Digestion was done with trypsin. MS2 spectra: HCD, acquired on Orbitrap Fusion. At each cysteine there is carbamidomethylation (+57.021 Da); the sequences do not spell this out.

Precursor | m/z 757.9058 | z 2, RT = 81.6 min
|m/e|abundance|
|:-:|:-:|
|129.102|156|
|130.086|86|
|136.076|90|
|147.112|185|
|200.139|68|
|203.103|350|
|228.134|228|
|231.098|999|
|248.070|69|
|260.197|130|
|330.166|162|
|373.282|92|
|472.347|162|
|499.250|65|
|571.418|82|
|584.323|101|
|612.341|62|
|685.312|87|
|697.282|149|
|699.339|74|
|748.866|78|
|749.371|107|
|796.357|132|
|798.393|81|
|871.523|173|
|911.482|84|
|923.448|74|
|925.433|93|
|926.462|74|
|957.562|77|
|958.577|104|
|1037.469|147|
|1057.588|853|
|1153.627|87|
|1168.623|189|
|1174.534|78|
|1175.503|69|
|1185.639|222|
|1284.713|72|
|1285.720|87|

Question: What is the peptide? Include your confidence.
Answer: TEVQGEDGQVVLIK
How sure: 99%

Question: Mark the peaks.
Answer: 231.098: b2, 1057.588: y10, 203.103: a2, 228.134: int(VQ), 1185.639: y11, 1168.623: y11-17, 147.112: y1, 871.523: y8, 472.347: y4, 330.166: b3, 129.102: y1-18, 260.197: y2, 584.323: y11-18^2, 373.282: y3, 1285.720: y12 iso1, 130.086: y1-17, 571.418: y5, 1284.713: y12, 200.139: int(VQ-28)

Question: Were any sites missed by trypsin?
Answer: It has none.

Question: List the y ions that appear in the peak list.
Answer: y1, y2, y3, y4, y5, y8, y10, y11 and y12.

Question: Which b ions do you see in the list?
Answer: b2 and b3.

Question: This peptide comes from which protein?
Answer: DNA-directed RNA polymerase III subunit RPC4 (POLR3D, P05423), residues 289 to 302.